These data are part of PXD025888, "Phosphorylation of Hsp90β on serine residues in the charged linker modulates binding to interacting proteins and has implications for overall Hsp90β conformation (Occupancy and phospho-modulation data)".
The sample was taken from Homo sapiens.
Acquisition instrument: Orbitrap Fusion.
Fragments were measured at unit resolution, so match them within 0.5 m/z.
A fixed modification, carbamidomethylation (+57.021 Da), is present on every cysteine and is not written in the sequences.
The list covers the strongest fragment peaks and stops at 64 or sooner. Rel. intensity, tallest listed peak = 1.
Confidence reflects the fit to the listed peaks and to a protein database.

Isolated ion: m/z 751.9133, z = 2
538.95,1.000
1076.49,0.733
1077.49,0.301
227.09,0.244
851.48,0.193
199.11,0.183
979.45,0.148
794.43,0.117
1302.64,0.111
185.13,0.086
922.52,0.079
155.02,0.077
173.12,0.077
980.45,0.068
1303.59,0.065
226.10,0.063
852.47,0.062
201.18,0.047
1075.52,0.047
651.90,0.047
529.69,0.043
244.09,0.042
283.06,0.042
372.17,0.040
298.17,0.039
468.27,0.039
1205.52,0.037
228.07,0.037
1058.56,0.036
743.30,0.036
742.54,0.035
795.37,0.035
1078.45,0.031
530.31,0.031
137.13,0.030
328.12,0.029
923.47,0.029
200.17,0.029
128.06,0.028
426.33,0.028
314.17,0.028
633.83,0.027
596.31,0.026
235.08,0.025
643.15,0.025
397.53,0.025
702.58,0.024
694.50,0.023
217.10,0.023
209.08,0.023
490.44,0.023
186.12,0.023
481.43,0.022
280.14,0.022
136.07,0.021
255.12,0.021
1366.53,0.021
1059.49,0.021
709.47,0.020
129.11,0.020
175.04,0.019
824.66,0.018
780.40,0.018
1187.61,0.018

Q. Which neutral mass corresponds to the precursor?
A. Using (m/z − 1.00728) × 2, the mass is 1501.812 Da.

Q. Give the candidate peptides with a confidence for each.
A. VTPEPGAGPTQGLLR[+10.0083]
P(correct): 99%

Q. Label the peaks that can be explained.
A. a2 at 173.12, y1 at 185.13, b2 at 201.18, y8^2 at 426.33, y4 at 468.27, y10^2 at 490.44, y11^2 at 538.95, y5 at 596.31, y13^2 at 651.90, y7 at 794.43, y7 M+1 at 795.37, y8 at 851.48, y8 M+1 at 852.47, y9 at 922.52, y9 M+1 at 923.47, y10 at 979.45, y10 M+1 at 980.45, y11-H2O at 1058.56, b12-NH3 at 1075.52, y11 at 1076.49, y11 M+1 at 1077.49, y13 at 1302.64, y13 M+1 at 1303.59

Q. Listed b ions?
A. b2.

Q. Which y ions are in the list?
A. y1, y4, y5, y7, y8, y9, y10, y11 and y13.

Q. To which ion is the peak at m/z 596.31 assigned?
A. That's y5 at m/z 596.31, in other words the last 5 residues (QGLLR), charge 1+.

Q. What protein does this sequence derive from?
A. Transcriptional repressor p66-alpha (GATAD2A, Q86YP4), residues 48 to 62.